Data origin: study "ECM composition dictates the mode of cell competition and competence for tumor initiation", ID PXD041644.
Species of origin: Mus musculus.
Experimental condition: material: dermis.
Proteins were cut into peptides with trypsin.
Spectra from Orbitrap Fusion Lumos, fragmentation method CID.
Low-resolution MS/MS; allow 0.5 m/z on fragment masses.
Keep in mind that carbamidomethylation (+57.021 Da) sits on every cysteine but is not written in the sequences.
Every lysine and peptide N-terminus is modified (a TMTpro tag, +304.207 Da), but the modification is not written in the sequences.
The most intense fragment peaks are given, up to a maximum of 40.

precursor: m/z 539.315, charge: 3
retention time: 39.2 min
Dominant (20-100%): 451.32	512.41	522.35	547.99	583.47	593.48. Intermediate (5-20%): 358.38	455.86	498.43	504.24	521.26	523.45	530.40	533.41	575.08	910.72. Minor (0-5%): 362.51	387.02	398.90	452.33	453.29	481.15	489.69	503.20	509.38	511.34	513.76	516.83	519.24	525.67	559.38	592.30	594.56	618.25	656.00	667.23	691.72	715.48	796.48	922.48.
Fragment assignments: 451.32 [y1 +K]; 522.35 [y2 +A]; 593.48 [y3 +A]; 667.23 [b3 +AQY]; 796.48 [b4 +E]; 398.90 [b4 2+]; 910.72 [b5 +N]; 455.86 [b5 2+]; 512.41 [b6 2+ +I]; 583.47 [b8 2+ +AA]; 547.99 [b7 2+ or y7-H2O 2+]; 452.33 [y1 isotope]; 523.45 [y2 isotope]; 594.56 [y3 isotope]
Match: AQYENIAAK
Confidence: 99%
Formula: C60[13C]14H120N14[15N]4O21; Monoisotopic mass: 1614.9227 Da; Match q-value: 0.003; Protein match: Peripherin (Prph, P15331); Organism: Mus musculus; Neutral mass: 1614.923 Da; Stretches of unproven order: A1-Y3